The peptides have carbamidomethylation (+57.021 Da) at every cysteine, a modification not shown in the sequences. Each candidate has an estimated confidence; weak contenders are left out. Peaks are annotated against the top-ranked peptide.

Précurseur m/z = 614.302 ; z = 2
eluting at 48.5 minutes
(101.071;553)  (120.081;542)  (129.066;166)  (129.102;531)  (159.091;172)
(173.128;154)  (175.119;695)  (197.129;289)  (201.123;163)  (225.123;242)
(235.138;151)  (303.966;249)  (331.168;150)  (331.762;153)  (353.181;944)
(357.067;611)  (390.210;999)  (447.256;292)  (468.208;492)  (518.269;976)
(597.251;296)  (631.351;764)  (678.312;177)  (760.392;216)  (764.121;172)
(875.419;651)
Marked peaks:
175.119	y(1) +R
390.210	y(3) +SQ
518.269	y(4) +Q
631.351	y(5) +L
760.392	y(6) +E
875.419	y(7) +D
225.123	b(2) +(pyro)-QL
353.181	b(3) +Q
468.208	b(4) +D
597.251	b(5) +E
197.129	a(2)
101.071	imm Q
Putative IDs:
- (pyro)-QLQDELQSQR, probability 0.99
Modifications: cyclisation to pyroglutamate on the N-terminus; Calculated monoisotopic mass: 1226.5891 Da; Matched intensity: 66%; Bonds covered: 7 of 9; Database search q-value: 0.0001; Protein match: Ankycorbin (Rai14, Q9EP71); Position in protein: 455-464; Taxon: Mus musculus; Precursor neutral mass: 1226.589 Da

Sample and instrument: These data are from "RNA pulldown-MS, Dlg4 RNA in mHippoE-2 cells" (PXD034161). The biological source of the sample is Mus musculus. Sample conditions: strain: mHippoE-2; material: hippocampal cell line lysate; extract: RNA pulldown, streptavidin-agarose, biotin elution. The peptides come from proteins digested with trypsin. The mass spectrometer was Q Exactive HF.